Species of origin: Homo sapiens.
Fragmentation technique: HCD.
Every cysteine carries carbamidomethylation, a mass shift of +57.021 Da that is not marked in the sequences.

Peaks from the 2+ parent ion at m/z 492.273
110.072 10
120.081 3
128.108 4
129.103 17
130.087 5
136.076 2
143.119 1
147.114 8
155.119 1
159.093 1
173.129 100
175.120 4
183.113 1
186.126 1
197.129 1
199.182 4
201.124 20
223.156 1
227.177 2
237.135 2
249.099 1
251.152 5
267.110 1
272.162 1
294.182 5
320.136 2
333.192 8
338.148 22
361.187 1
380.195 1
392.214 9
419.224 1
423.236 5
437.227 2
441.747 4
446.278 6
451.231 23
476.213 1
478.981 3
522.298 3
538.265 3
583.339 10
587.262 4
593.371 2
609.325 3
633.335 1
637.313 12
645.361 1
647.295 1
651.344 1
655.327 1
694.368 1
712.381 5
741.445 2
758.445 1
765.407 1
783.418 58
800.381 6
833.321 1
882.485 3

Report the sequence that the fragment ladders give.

The precursor sits at m/z 492.273 with charge 2+, so the neutral mass is 982.531 Da.

y fragments, read from the C-terminus, starting with one water and one proton (19.018):
y1 147.114: +128.096 = K
y2 333.192: +186.078 = W
y3 446.278: +113.086 = L/I
y4 583.339: +137.061 = H
y5 712.381: +129.042 = E
y6 783.418: +71.037 = A
y7 882.485: +99.067 = V
Going from the last y ion to the whole peptide (MH+): 101.05 = T

Take a proton (1.007) as the start and read the b series from the N-terminus:
b2 201.124: +200.117 = a mass that would fit L/I + S, or T + V
b3 272.162: +71.038 = A
b5 538.265: +266.103 = a mass that would fit E + H
b6 651.344: +113.079 = L/I
Step from the last b ion to MH+ less water: 314.18 = a mass that would fit K + W

Sequence matched: TVAEHLWK (theoretical mass 982.524 Da). Telling L from I takes more than these masses.

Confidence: 0.99
What each peak is:
- imm(H), 110.072
- y1-H2O, 129.103
- y1-NH3, 130.087
- y1, 147.114
- imm(W), 159.093
- a2, 173.129
- b2-H2O, 183.113
- b2, 201.124
- HL-CO internal, 223.156
- EH-H2O internal, 249.099
- HL internal, 251.152
- EH internal, 267.110
- b3, 272.162
- AEH-H2O internal, 320.136
- y2, 333.192
- AEH internal, 338.148
- EHL internal, 380.195
- y6++, 392.214
- y7++, 441.747
- y3, 446.278
- AEHL internal, 451.231
- b5, 538.265
- y4, 583.339
- b6-H2O, 633.335
- b6, 651.344
- y5-H2O, 694.368
- y5, 712.381
- y6-H2O, 765.407
- y6, 783.418
- y7, 882.485